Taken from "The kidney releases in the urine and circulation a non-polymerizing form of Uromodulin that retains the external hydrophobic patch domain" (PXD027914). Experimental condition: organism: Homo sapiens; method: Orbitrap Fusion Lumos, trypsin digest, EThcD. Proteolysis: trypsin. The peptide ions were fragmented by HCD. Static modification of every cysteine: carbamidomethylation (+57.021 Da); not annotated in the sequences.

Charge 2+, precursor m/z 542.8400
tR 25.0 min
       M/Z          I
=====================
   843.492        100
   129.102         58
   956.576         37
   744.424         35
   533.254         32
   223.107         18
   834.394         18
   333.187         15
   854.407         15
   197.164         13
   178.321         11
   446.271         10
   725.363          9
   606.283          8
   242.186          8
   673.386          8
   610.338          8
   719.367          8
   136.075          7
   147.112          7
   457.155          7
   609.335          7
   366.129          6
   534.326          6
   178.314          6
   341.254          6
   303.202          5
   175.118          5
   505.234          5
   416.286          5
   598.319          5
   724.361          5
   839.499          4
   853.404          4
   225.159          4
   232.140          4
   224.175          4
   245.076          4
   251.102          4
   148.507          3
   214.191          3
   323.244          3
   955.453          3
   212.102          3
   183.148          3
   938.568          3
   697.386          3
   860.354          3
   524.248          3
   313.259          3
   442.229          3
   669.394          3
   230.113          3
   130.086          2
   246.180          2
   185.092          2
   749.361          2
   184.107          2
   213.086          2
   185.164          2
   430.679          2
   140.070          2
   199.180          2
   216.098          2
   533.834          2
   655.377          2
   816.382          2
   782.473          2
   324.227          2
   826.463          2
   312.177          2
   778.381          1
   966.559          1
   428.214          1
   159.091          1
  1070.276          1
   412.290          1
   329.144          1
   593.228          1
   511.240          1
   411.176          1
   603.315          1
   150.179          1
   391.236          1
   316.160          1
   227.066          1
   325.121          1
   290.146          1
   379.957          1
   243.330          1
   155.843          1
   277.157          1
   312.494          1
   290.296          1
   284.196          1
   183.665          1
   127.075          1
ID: KIVAEQLGVK
Match probability: 99%
Calculated monoisotopic mass: 1083.6652 Da; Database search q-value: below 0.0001
What each peak is: 129.102 (y1-H2O); 130.086 (y1-NH3); 147.112 (y1); 214.191 (a2); 224.175 (b2-H2O); 225.159 (b2-NH3); 242.186 (b2); 246.180 (y2); 284.196 (internal IVA); 303.202 (y3); 313.259 (a3); 323.244 (b3-H2O); 324.227 (b3-NH3); 329.144 (internal AEQ); 341.254 (b3); 412.290 (b4); 416.286 (y4); 428.214 (internal VAEQ); 442.229 (internal AEQL); 533.834 (precursor-H2O²⁺); 534.326 (precursor-NH3²⁺); 655.377 (y6-H2O); 669.394 (b6); 673.386 (y6); 744.424 (y7); 782.473 (b7); 826.463 (y8-NH3); 839.499 (b8); 843.492 (y8); 938.568 (b9); 956.576 (y9)
Likely interfering peptide: QTEDYITGR (2+, m/z 541.76): 175.118 (y1); 230.113 (b2); 232.140 (y2); 333.187 (y3); 446.271 (y4); 609.335 (y5); 724.361 (y6); 853.404 (y7)